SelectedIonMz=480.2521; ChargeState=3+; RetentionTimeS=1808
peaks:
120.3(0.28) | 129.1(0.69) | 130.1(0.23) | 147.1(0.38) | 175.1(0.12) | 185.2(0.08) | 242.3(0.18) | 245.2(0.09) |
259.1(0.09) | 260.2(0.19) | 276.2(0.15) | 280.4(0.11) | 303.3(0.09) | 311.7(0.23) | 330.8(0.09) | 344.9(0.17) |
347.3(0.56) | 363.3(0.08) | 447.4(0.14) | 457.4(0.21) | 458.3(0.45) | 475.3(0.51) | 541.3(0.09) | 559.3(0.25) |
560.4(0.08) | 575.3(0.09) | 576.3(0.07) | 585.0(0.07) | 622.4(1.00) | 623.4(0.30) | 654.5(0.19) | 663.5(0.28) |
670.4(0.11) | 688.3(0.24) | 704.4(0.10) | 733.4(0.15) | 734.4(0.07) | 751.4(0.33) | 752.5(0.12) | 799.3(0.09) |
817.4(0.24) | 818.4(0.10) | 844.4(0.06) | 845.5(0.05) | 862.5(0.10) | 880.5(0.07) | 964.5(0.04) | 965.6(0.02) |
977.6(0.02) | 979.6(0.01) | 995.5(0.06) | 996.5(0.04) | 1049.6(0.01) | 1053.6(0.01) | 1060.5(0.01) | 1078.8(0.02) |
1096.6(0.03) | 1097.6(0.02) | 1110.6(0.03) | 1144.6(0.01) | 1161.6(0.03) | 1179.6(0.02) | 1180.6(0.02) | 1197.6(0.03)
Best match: LKTTDEEFQSLK - very high, 99%
Molecular formula: C63H103N15O23 | Theoretical neutral mass: 1437.7351 Da | Share of listed intensity explained: 78% | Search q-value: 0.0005 | Protein match: Golgin subfamily A member 4 (GOLGA4, Q13439) | Neutral mass: 1437.734 Da | Stretches of unproven order: none
Assigned peaks: 129.1 y1-18; 147.1 y1; 242.3 b2; 260.2 y2; 280.4 b5(2+); 311.7 y5(2+); 344.9 b6(2+); 347.3 y3; 457.4 y4-18; 458.3 y4-17; 475.3 y4; 541.3 b5-18; 559.3 b5; 560.4 b5 13C; 622.4 y5; 623.4 y5 13C; 654.5 y11-18(2+); 663.5 y11(2+); 670.4 b6-18; 688.3 b6; 733.4 y6-18; 751.4 y6; 752.5 y6 13C; 817.4 b7; 818.4 b7 13C; 862.5 y7-18; 880.5 y7; 964.5 b8; 965.6 b8 13C; 977.6 y8-18; 995.5 y8; 996.5 y8 13C; 1096.6 y9; 1097.6 y9 13C; 1161.6 b10-18; 1179.6 b10; 1180.6 y10-17; 1197.6 y10

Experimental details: Sample: Homo sapiens. The sample: strain: MDA-MB-231; material: cell lysate; treatment: plated on fibrillar type I collagen; time: 90 min on collagen; extract: anti-GFP immunoprecipitation (GFP-Trap), on-bead digest. The peptides come from proteins digested with trypsin. Acquired on Orbitrap Fusion with HCD. MS2 resolution: low (0.5 m/z tolerance).